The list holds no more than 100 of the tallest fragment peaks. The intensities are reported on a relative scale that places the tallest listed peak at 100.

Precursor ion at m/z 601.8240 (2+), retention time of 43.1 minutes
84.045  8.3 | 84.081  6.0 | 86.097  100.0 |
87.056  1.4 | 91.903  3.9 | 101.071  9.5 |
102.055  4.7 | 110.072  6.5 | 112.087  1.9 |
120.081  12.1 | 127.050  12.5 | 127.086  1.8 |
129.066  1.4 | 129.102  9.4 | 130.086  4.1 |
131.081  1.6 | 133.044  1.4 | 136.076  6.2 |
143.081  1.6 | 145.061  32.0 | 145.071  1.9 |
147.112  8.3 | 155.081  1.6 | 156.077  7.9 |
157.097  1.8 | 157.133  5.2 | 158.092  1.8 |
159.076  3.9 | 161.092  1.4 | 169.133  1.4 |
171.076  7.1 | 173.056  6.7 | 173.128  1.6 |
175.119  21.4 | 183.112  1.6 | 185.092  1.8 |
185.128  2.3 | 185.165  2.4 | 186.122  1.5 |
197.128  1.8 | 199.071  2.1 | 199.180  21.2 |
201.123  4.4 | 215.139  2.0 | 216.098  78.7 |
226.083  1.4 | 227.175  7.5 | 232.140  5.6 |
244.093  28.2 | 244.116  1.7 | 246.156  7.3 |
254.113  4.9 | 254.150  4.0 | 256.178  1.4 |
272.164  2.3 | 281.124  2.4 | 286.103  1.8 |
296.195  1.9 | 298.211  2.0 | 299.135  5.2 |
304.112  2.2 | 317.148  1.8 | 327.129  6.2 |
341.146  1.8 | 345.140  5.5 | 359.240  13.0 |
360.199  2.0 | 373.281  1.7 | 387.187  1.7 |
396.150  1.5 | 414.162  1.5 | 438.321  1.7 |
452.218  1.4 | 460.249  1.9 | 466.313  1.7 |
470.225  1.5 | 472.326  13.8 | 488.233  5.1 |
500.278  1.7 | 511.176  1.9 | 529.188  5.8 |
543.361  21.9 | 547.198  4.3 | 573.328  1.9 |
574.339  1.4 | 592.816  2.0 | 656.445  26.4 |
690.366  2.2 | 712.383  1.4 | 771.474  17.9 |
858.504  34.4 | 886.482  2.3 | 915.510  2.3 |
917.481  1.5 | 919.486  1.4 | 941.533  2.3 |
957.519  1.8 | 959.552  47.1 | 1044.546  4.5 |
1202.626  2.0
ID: [Carbamidomethyl]-DATSDLAIIAR
Certainty: 70%
Not ruled out: D[Carbamidomethyl]ATSDLAIIAR (prob. 20%)
Positional isomers that this scan does not fully resolve.
Measured neutral mass: 1201.633 Da
Peak assignments (top candidate): 175.119 y1 | 246.156 y2 | 359.240 y3 | 472.326 y4 | 543.361 y5 | 656.445 y6 | 771.474 y7 | 858.504 y8 | 959.552 y9 | 173.056 b1 | 244.093 b2 | 345.140 b3 | 547.198 b5 | 158.092 y1-NH3 | 941.533 y9-H2O | 226.083 b2-H2O | 327.129 b3-H2O | 414.162 b4-H2O | 529.188 b5-H2O | 145.061 a1 | 216.098 a2 | 317.148 a3 | 592.816 precursor-H2O++ | 157.133 int. LA-CO | 185.128 int. LA | 199.180 int. II-CO | 227.175 int. II | 286.103 int. TSD-H2O | 298.211 int. LAI | 304.112 int. TSD | 387.187 int. SDLA | 86.097 L/I immonium | 112.087 R-NH3 immonium

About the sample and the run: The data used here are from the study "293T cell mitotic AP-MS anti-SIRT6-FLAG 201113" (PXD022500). Taxonomy: Homo sapiens. Digestion enzyme: trypsin. Fragment spectra were generated by HCD and measured on Q Exactive HF.